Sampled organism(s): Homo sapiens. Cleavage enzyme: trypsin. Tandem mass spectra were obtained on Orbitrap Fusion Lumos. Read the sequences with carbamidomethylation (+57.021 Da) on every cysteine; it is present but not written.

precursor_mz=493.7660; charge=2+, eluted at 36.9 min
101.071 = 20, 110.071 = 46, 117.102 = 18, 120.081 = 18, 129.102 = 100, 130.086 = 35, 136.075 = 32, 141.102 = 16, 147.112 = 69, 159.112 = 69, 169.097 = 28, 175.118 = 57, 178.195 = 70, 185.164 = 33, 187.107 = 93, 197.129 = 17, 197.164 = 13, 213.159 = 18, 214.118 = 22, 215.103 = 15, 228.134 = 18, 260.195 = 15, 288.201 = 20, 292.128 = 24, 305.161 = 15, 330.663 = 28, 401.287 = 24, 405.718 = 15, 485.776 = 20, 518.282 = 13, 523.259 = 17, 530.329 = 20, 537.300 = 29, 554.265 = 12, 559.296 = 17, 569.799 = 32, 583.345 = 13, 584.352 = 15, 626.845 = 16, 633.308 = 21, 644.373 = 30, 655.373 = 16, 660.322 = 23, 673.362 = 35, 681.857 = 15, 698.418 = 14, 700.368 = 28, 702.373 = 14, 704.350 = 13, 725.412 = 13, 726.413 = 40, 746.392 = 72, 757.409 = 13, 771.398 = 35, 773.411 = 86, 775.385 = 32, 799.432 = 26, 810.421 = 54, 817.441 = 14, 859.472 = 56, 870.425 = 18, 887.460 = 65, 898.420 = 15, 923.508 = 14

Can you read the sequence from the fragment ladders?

The neutral mass is 985.517 Da for the 2+ precursor at m/z 493.7660.

y series, C-terminal residue first, counted from water plus a proton (19.018):
y1 175.118: +156.100 = R
y2 288.201: +113.083 = L/I
y3 401.287: +113.086 = L/I
y4 530.329: +129.042 = E
y5 644.373: +114.044 = N
y6 773.411: +129.038 = E
y7 887.460: +114.049 = N
Step from the last y ion to MH+: 99.06 = V

The match is VNENELLR (calculated mass 985.519 Da). Caveat: nothing in these steps tells L from I.

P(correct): 99%
Peak identities:
* 773.411 = y6
* 887.460 = y7
* 175.118 = y1
* 644.373 = y5
* 401.287 = y3
* 214.118 = b2
* 530.329 = y4
* 288.201 = y2
* 870.425 = y7-NH3